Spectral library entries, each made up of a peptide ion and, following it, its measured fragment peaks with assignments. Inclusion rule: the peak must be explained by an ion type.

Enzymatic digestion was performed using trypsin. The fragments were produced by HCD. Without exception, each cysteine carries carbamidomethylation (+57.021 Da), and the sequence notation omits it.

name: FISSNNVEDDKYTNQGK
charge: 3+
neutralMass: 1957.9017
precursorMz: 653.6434
1) 233.165 | 999 a2
2) 849.881 | 416 y15²⁺
3) 1197.538 | 246 y10
4) 261.160 | 146 b2
5) 1068.502 | 132 y9
6) 547.284 | 130 y5
7) 639.797 | 128 y11-H2O²⁺
8) 710.347 | 128 y6
9) 204.136 | 127 y2
10) 841.374 | 112 y15-NH3²⁺
11) 229.093 | 89 int. NN
12) 403.158 | 81 int. SSNN
13) 1296.592 | 80 y11
14) 446.237 | 79 y4
15) 1179.537 | 70 y10-H2O
16) 806.369 | 68 y14²⁺
17) 762.851 | 67 y13²⁺
18) 1051.462 | 66 y9-NH3
19) 705.833 | 60 y12²⁺
20) 953.482 | 56 y8
21) 332.192 | 53 y3
22) 1180.515 | 52 y10-NH3
23) 1278.590 | 50 y11-H2O
24) 1121.490 | 47 b10
25) 838.445 | 45 y7
26) 202.085 | 42 int. SN
27) 754.342 | 41 y13-NH3²⁺
28) 186.124 | 41 y2-H2O
29) 330.181 | 40 b3-H2O
30) 599.278 | 40 y10²⁺
31) 186.088 | 37 int. QG
//
Probability: 99%

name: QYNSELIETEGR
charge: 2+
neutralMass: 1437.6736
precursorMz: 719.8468
1) 817.448 | 999 y7
2) 1147.554 | 998 y10
3) 704.357 | 907 y6
4) 710.840 | 813 p-H2O²⁺
5) 591.277 | 811 y5
6) 1033.512 | 689 y9
7) 264.135 | 574 a2
8) 232.141 | 436 y2
9) 946.482 | 403 y8
10) 389.147 | 386 b3-NH3
11) 573.269 | 369 y5-H2O
12) 462.232 | 320 y4
13) 274.120 | 247 b2-H2O
14) 275.104 | 240 b2-NH3
15) 175.119 | 225 y1
16) 292.129 | 220 b2
17) 217.082 | 194 int. SE
18) 199.072 | 182 int. SE-H2O
19) 202.085 | 158 int. NS
20) 476.177 | 133 b4-NH3
21) 388.164 | 123 b3-H2O
22) 406.173 | 116 b3
23) 184.073 | 103 int. NS-H2O
24) 278.114 | 101 int. YN
25) 1310.627 | 95 y11
//
Probability: 99%

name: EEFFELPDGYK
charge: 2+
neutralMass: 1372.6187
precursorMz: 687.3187
1) 579.278 | 999 y5
2) 821.406 | 456 y7
3) 692.364 | 456 y6
4) 259.093 | 445 b2
5) 231.098 | 436 a2
6) 968.475 | 365 y8
7) 367.198 | 326 y3
8) 277.119 | 277 int. EF
9) 147.113 | 267 y1
10) 267.150 | 242 int. FF-CO
11) 241.082 | 239 b2-H2O
12) 388.151 | 208 b3-H2O
13) 1115.543 | 173 y9
14) 213.088 | 151 int. PD
15) 295.146 | 127 int. FF
16) 803.397 | 126 y7-H2O
17) 433.172 | 111 int. PDGY
18) 249.124 | 109 int. EF-CO
19) 561.268 | 95 y5-H2O
20) 270.110 | 84 int. PDG
21) 482.227 | 74 y4
22) 535.217 | 53 b4-H2O
23) 211.145 | 52 int. LP
24) 310.175 | 47 y2
25) 183.150 | 45 int. LP-CO
26) 674.356 | 33 y6-H2O
//
Probability: 99%